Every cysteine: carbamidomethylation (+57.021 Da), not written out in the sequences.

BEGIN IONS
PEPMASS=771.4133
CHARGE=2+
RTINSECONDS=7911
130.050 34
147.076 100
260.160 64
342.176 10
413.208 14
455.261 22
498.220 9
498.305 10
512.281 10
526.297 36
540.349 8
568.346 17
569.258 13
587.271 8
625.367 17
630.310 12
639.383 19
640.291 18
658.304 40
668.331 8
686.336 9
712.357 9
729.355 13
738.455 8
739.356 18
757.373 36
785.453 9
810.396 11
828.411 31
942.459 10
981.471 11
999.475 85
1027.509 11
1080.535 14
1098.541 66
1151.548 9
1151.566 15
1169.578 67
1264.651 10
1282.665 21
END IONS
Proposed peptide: AASEEGLVAGGGVALIQ, very strong
Chemical formula: C66H112N18O24
Theoretical neutral mass: 1540.8097 Da
Precursor mass error: +1.5 ppm
Share of listed intensity explained: 72%
Bond coverage: 9 of 16
Observed mass: 1540.812 Da
Termini: one end was not made by the enzyme
Peak annotations: 130.050 y1-NH3, 147.076 y1, 260.160 y2, 630.310 a7, 640.291 b7-H2O, 658.304 b7, 739.356 b8-H2O, 757.373 b8, 785.453 y9, 810.396 b9-H2O, 828.411 b9, 942.459 b11, 981.471 b12-H2O, 999.475 b12, 1080.535 b13-H2O, 1098.541 b13, 1151.566 b14-H2O, 1169.578 b14, 1264.651 b15-H2O, 1282.665 b15

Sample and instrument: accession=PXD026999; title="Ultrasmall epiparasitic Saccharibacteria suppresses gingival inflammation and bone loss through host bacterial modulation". The sample originates from Schaalia odontolytica. Experimental condition: material: cell wall; medium: brain heart infusion (BHI) broth; time: 24 h growth; extract: mutanolysin-released cell wall proteins. Proteins were proteolysed with trypsin. Mass spectrometer used: Orbitrap Fusion.